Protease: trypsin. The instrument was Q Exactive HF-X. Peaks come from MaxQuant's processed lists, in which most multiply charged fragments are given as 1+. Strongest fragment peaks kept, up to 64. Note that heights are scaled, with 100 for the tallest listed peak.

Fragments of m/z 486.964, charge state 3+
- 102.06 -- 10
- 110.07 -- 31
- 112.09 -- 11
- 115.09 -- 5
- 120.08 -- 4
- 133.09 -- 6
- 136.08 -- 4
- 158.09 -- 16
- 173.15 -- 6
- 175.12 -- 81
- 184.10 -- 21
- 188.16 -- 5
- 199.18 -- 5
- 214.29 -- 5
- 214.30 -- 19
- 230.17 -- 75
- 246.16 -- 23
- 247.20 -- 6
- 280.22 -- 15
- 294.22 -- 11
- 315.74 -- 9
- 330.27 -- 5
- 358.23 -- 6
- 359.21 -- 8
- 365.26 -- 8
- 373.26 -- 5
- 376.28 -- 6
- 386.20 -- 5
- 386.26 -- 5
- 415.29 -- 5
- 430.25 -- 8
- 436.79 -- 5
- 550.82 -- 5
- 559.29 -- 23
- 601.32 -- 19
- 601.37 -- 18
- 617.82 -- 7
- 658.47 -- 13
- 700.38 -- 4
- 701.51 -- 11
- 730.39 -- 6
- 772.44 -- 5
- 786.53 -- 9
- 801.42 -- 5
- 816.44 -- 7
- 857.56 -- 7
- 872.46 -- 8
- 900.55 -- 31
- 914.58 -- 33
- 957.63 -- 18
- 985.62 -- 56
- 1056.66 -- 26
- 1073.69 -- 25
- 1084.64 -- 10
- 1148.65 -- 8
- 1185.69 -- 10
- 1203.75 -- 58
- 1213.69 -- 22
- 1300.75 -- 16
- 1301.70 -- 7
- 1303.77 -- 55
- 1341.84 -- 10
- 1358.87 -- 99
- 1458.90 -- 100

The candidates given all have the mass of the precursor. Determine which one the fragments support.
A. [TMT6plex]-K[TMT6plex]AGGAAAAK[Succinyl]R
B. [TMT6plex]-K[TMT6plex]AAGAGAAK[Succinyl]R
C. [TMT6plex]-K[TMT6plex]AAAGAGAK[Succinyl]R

[TMT6plex]-K[TMT6plex]AAGAGAAK[Succinyl]R, option B.

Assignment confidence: good, 90%
Assignments:
175.12: y1
230.17: intact tag
985.62: b7
914.58: b6
1056.66: b8
957.63: a7
158.09: y1-NH3
658.47: b2
701.51: a3
112.09: imm. R-NH3
294.22: b1^2
786.53: b4
365.26: b3^2
872.46: y9
857.56: b5
730.39: y7
801.42: y8
386.20: y2-NH3